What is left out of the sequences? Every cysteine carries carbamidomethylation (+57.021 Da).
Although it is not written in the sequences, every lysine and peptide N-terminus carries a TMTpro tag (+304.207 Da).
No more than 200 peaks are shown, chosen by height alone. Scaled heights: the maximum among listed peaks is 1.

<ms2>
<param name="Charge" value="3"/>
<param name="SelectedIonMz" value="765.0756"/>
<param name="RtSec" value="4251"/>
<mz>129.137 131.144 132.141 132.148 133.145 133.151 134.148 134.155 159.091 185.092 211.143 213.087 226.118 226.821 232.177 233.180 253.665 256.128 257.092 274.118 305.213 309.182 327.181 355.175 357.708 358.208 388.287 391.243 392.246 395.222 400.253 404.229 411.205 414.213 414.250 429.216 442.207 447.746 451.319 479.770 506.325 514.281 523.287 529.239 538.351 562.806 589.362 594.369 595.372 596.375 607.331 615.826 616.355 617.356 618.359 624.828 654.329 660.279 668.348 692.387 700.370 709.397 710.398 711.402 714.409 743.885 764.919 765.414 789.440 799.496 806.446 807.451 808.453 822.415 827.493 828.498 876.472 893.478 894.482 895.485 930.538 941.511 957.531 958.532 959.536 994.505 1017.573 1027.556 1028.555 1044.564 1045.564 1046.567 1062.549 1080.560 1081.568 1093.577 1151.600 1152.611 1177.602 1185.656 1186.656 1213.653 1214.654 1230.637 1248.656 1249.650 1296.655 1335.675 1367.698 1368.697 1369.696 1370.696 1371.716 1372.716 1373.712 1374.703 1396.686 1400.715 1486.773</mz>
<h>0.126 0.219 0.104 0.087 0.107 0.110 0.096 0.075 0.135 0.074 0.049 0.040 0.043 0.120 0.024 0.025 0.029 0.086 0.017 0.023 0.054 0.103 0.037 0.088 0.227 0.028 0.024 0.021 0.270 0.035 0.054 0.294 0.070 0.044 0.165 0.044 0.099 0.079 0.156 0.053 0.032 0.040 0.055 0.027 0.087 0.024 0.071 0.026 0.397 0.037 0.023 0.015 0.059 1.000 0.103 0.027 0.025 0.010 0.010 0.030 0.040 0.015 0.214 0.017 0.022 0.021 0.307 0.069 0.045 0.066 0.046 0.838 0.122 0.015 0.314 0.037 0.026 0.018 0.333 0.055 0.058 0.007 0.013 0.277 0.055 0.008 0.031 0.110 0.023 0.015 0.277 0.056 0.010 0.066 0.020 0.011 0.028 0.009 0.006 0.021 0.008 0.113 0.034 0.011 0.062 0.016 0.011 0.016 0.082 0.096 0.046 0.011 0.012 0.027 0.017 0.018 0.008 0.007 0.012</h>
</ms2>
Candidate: SPQPLMSPAWSPDGSK
Estimated probability: 99%
Also possible: nothing close
Precursor mass error: -0.9 ppm
Observed mass: 2292.205 Da
Order taken from the database: P2-Q3
Fragment annotation: {"129.137": "reporter ion", "131.144": "reporter ion", "132.141": "reporter ion", "132.148": "reporter ion", "133.145": "reporter ion", "133.151": "reporter ion", "134.148": "reporter ion", "134.155": "reporter ion", "159.091": "immonium W", "185.092": "internal-SP", "211.143": "internal-PL", "213.087": "internal-PD", "226.118": "internal-PQ", "256.128": "internal-SPA", "274.118": "internal-WS", "305.213": "intact tag", "355.175": "internal-PAW", "392.246": "b1", "395.222": "y5-H2O++", "404.229": "y5++", "429.216": "internal-PLMS", "442.207": "internal-SPAW", "447.746": "y6++", "451.319": "y1", "538.351": "y2", "589.362": "a3", "595.372": "y3", "596.375": "y3 iso1", "615.826": "y9-H2O++", "617.356": "b3", "618.359": "b3 iso1", "624.828": "y9++", "654.329": "internal-PQPLMS", "668.348": "y10++", "692.387": "y4-H2O", "710.398": "y4", "711.402": "y4 iso1", "714.409": "b4", "789.440": "y5-H2O", "799.496": "a5", "807.451": "y5", "808.453": "y5 iso1", "827.493": "b5", "828.498": "b5 iso1", "876.472": "y6-H2O", "894.482": "y6", "895.485": "y6 iso1", "930.538": "a6", "941.511": "b6-NH3", "958.532": "b6", "959.536": "b6 iso1", "1017.573": "a7", "1027.556": "b7-H2O", "1028.555": "b7-H2O iso1", "1045.564": "b7", "1046.567": "b7 iso1", "1062.549": "y7-H2O", "1080.560": "y7", "1081.568": "y7 iso1", "1151.600": "y8", "1152.611": "y8 iso1", "1185.656": "a9", "1186.656": "a9 iso1", "1213.653": "b9", "1214.654": "b9 iso1", "1230.637": "y9-H2O", "1248.656": "y9", "1249.650": "y9 iso1", "1335.675": "y10", "1486.773": "b11"}

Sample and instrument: Digested with trypsin. What were the spectra measured on? Orbitrap Fusion Lumos.